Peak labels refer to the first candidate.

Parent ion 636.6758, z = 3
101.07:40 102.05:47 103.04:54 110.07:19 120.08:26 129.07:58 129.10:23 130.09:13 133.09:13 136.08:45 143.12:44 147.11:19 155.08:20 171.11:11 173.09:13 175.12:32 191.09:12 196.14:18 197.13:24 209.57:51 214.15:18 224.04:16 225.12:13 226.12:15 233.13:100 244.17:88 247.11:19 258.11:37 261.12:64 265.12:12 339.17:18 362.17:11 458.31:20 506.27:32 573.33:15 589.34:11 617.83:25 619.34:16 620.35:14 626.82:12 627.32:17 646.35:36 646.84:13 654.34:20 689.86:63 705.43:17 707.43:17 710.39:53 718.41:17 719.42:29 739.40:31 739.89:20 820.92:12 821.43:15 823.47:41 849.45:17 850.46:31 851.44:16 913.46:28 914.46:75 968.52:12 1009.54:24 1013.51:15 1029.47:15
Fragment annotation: y1 175.12, y4 458.31, y5 573.33, y6 710.39, y7 823.47, y8 1009.54, y10^2 617.83, y11^2 646.35, y12^2 689.86, y13^2 739.40, y14^2 820.92, b2 171.11, a2 143.12, imm(Q) 101.07, imm(H) 110.07, imm(Y) 136.08
Top candidate: GIPYVSGPQWLHDAVLR, very high, 99%
PTMs: none
Elemental formula: C89H134N24O23
Calculated monoisotopic mass: 1907.0054 Da
Mass error: +0.1 ppm
Intensity explained: 29%
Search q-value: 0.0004
Order not fixed by the main ion series: G1-I2, P8-Q9, A14-L16

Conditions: Proteins were cut into peptides with trypsin. The instrument in this experiment was Q Exactive HF.